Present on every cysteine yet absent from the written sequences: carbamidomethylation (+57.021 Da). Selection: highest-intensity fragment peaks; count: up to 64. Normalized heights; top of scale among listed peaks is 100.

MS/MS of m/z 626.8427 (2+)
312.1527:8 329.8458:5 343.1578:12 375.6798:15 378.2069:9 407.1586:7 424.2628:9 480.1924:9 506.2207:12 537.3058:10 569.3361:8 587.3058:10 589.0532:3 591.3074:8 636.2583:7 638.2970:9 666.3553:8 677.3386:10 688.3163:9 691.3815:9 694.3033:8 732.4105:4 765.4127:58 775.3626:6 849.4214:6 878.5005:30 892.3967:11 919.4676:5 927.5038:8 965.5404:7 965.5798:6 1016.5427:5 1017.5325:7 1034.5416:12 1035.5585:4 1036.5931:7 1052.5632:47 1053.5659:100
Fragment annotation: 537.31 y4; 666.36 y5 +E; 765.41 y6 +V; 878.50 y7 +I; 965.54 y8 +S; 1052.56 y9 +S; 1034.54 y9-H2O; 569.34 b6-H2O; 407.16 int(ENY)
Putative peptide: TVSSIVENYIK - 0.99
Monoisotopic mass: 1251.6711 Da
Precursor mass error: -0.2 ppm

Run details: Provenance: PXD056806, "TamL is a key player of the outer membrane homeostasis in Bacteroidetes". The sample under study is from Flavobacterium johnsoniae. Conditions of this sample: medium: CYE medium. enzyme=trypsin. The instrument was timsTOF Pro.